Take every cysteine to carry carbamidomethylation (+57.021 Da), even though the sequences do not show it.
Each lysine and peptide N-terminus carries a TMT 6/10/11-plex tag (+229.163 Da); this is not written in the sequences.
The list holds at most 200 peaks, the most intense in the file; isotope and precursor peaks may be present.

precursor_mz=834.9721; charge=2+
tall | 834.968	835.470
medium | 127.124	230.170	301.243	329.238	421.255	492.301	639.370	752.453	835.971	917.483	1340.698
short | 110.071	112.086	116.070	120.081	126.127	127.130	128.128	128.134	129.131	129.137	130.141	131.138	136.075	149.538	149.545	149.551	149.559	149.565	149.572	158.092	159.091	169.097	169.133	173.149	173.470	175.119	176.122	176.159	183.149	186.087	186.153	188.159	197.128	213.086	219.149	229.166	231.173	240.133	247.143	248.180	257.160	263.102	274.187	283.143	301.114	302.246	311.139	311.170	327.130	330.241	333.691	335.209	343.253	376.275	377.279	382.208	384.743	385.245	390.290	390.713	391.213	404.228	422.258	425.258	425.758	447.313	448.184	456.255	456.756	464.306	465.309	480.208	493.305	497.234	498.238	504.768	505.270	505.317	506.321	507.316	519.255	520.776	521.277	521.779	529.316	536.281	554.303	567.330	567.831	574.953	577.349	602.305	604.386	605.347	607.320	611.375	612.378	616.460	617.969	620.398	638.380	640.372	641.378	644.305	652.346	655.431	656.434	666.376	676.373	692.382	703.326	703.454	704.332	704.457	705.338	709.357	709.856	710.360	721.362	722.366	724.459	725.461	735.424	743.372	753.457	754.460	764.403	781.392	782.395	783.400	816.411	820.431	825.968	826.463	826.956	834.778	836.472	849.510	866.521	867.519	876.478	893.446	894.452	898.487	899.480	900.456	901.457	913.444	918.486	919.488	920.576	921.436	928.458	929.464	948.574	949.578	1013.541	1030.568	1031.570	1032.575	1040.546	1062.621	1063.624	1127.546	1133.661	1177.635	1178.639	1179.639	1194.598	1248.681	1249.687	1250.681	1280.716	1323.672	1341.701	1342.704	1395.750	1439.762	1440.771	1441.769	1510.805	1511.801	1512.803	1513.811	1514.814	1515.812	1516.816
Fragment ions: 112.086 (immonium R-NH3) | 120.081 (immonium F) | 126.127 (reporter ion) | 127.124 (reporter ion) | 127.130 (reporter ion) | 128.128 (reporter ion) | 128.134 (reporter ion) | 129.131 (reporter ion) | 129.137 (reporter ion) | 130.141 (reporter ion) | 131.138 (reporter ion) | 136.075 (immonium Y) | 158.092 (y1-NH3) | 169.133 (int. PV-CO) | 175.119 (y1) | 176.122 (y1 isotope) | 186.087 (int. NA) | 197.128 (int. PV) | 219.149 (int. FV-CO) | 230.170 (whole tag) | 231.173 (whole tag isotope) | 247.143 (int. FV) | 257.160 (y2-NH3) | 263.102 (int. DF) | 274.187 (y2) | 283.143 (int. YF-CO) | 301.114 (int. NAD) | 301.243 (a1) | 302.246 (a1 isotope) | 311.139 (int. YF) | 311.170 (int. PVN) | 329.238 (b1) | 330.241 (b1 isotope) | 382.208 (int. PVNA) | 404.228 (y3-NH3) | 421.255 (y3) | 422.258 (y3 isotope) | 448.184 (int. NADF) | 464.306 (a2) | 465.309 (a2 isotope) | 492.301 (b2) | 493.305 (b2 isotope) | 497.234 (int. PVNAD) | 498.238 (int. PVNAD isotope) | 519.255 (y4-NH3) | 521.277 (int. YFLP) | 536.281 (y4) | 607.320 (y5) | 611.375 (a3) | 612.378 (a3 isotope) | 639.370 (b3) | 640.372 (b3 isotope) | 641.378 (b3 2nd isotope) | 644.305 (int. PVNADF) | 721.362 (y6) | 722.366 (y6 isotope) | 724.459 (a4) | 725.461 (a4 isotope) | 752.453 (b4) | 753.457 (b4 isotope) | 754.460 (b4 2nd isotope) | 820.431 (y7) | 825.968 (parent-H2O^2+) | 826.463 (parent-H2O^2+ isotope) | 834.968 (parent^2+) | 835.470 (parent^2+ isotope) | 835.971 (parent^2+ 2nd isotope) | 836.472 (parent^2+ 3rd isotope) | 849.510 (b5) | 900.456 (y8-NH3) | 901.457 (y8-NH3 isotope) | 917.483 (y8) | 918.486 (y8 isotope) | 919.488 (y8 2nd isotope) | 920.576 (a6) | 948.574 (b6) | 949.578 (b6 isotope) | 1013.541 (y9-NH3) | 1030.568 (y9) | 1031.570 (y9 isotope) | 1032.575 (y9 2nd isotope) | 1062.621 (b7) | 1063.624 (b7 isotope) | 1133.661 (b8) | 1177.635 (y10) | 1178.639 (y10 isotope) | 1179.639 (y10 2nd isotope) | 1248.681 (b9) | 1249.687 (b9 isotope) | 1250.681 (b9 2nd isotope) | 1323.672 (y11-NH3) | 1340.698 (y11) | 1341.701 (y11 isotope) | 1342.704 (y11 2nd isotope) | 1395.750 (b10)
Best hit: VYFLPVNADFVR [0.90]
Modifications: only the fixed ones
Chemical formula: C78[13C]4H122N17[15N]O19
Calculated monoisotopic mass: 1667.9238 Da
Precursor mass error: +3.5 ppm
Share of listed intensity explained: 83%
Bond coverage: 11 of 11
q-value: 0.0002
From protein: Pyrimidine-specific carbamoyl phosphate synthase-aspartate carbamoyl transferase (CTHT_0032600, G0S583)
Protein positions: 512-523
Stretches of unproven order: none

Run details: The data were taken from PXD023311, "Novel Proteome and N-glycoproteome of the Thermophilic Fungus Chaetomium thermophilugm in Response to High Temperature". Species: Thermochaetoides thermophila. Recorded for this sample: strain: CGMCC 3.17990; material: mycelium; medium: CCM medium; time: 3 days growth; temperature: 30, 50 and 55 °C mixed in one TMT set; fraction: 9. Cleaved with trypsin. The spectra come from Q Exactive Plus, and fragmentation was by HCD.